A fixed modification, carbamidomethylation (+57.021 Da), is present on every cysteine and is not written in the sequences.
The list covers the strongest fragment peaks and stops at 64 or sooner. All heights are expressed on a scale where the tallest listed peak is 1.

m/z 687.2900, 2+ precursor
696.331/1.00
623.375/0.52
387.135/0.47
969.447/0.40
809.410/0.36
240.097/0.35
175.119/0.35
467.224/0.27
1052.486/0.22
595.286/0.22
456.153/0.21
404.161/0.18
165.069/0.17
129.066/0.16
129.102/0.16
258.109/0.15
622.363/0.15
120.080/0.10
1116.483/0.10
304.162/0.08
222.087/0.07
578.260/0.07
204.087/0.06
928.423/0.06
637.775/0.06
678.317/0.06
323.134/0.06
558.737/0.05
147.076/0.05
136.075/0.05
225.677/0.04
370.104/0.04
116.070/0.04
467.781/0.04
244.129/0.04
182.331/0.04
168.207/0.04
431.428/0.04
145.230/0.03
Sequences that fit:
#1 EQM(+15.99)CITQYER (confidence 0.90)
Elemental formula: C55H88N16O21S2; Monoisotopic mass: 1372.5751 Da; Mass error: -7.0 ppm; Protein: Major prion protein (PRNP, P04156); Observed mass: 1372.565 Da; Residues the ladder does not order: E1-Q2
Peak labels: y1 = 175.119; y2 = 304.162; y3 = 467.224; y4 = 595.286; y5 = 696.331; y6 = 809.410; y7 = 969.447; y8 = 1116.483; y8^2 = 558.737; b2 = 258.109; y4-NH3 = 578.260; y5-H2O = 678.317; y8-CH4SO = 1052.486; b2-H2O = 240.097; b3-H2O = 387.135; imm Y = 136.075

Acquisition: The sample was obtained from Homo sapiens. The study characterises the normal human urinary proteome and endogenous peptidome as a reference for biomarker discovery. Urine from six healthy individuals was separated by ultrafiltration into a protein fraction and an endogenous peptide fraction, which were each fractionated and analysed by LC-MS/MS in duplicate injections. Experimental condition: material: urine; clinical group: healthy; extract: protein fraction (ultrafiltration retentate, digested); fraction: fraction 3-5; method: LC-MS/MS, Q Exactive. Fragmentation used: HCD.